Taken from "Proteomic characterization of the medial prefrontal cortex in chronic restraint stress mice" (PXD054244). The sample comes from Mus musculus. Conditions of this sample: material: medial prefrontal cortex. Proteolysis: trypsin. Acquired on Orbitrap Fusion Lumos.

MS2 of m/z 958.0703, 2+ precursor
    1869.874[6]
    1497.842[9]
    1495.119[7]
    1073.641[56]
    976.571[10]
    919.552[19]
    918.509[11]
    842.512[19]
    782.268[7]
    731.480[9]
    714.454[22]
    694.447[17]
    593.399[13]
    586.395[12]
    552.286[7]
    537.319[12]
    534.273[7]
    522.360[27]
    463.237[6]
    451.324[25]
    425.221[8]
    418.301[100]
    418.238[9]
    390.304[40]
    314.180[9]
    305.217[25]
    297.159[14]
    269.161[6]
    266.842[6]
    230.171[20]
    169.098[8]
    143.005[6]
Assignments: 451.32: y1 +K[TMTpro]; 522.36: y2 +A; 593.40: y3 +A; 694.45: y4 +T; 919.55: y6 +PQ; 976.57: y7 +G; 1073.64: y8 +P; 537.32: y8++; 1497.84: y12; 418.30: b1 +[TMTpro]-L; 586.40: b3 +PA; 714.45: b4 +Q; 842.51: b5 +Q; 390.30: a1; 169.10: int. PA; 297.16: int. PAQ; 305.22: whole tag
Plausible peptides:
1. [TMTpro]-LPAQQPGPQTAAK[TMTpro] - 0.99
Elemental formula: C73[13C]14H145N19[15N]4O24; Calculated monoisotopic mass: 1914.1184 Da; Share of listed intensity explained: 77%; Backbone bonds with an ion: 10 of 12; Protein match: Protein piccolo (Pclo, Q9QYX7); Organism: Mus musculus; Measured neutral mass: 1914.126 Da; Residues whose order the peaks leave open: P2-A3, P8-Q9